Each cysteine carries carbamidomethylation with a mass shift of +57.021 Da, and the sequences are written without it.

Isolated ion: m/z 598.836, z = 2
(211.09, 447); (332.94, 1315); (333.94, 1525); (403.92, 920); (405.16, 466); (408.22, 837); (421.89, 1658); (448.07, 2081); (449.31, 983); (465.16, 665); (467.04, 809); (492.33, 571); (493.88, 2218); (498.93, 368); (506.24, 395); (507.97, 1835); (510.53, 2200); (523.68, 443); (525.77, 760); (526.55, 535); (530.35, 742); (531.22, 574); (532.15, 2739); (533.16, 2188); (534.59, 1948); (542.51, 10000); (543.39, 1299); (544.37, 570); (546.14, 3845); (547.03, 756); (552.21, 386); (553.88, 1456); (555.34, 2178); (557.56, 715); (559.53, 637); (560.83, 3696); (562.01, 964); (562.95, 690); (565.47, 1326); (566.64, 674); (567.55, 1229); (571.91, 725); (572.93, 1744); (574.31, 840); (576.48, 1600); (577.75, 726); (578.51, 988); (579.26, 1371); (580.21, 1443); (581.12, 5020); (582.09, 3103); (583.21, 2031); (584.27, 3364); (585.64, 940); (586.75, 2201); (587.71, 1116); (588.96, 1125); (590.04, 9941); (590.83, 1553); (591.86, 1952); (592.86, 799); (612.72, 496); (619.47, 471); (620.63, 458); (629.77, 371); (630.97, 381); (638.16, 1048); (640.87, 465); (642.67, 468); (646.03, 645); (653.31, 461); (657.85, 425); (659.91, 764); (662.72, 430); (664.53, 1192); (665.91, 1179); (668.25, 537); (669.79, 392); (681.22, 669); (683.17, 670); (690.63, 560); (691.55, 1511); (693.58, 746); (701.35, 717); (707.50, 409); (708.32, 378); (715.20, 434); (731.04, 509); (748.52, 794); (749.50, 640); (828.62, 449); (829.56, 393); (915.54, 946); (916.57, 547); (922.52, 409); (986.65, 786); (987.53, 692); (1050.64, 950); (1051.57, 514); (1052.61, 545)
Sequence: LPASHLESSKK
Chance of being right: 99%
Alternative assignments: none in contention
Modified residues: none; Chemical formula: C52H89N15O17; Calculated monoisotopic mass: 1195.6561 Da; Share of listed intensity explained: 24%; Bonds covered: 8 of 10; Protein: Glutamyl-tRNA reductase (HemA, Q9FPR7); Measured neutral mass: 1195.657 Da; Residues the ladder does not order: S4-H5
Peaks accounted for: 211.09 is b2+ | 493.88 is y9++ | 506.24 is b5+ | 542.51 is y10++ | 578.51 is y5+ | 590.04 is prec-H2O++ | 619.47 is b6+ | 691.55 is y6+ | 748.52 is b7+ | 915.54 is y8+ | 916.57 is y8+ isotope | 922.52 is b9+ | 986.65 is y9+ | 1050.64 is b10+ | 1051.57 is b10+ isotope

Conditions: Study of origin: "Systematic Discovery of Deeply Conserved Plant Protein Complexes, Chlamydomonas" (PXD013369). The sample derives from Chlamydomonas reinhardtii. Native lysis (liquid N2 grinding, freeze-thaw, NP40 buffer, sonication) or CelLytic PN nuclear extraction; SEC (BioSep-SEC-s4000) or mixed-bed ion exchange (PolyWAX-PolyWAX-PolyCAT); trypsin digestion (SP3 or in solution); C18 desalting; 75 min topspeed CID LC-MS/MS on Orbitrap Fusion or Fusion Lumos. Recorded for this sample: run type: fraction series; strain: UTEX 2337 (cell wall-less); material: whole cells; extract: nuclear extract (CelLytic PN kit); method: size exclusion fractionation (BioSep-SEC-s4000), Orbitrap Fusion; fraction: 27. The protease used was trypsin. Fragment masses are of low resolution, good to about 0.5 m/z.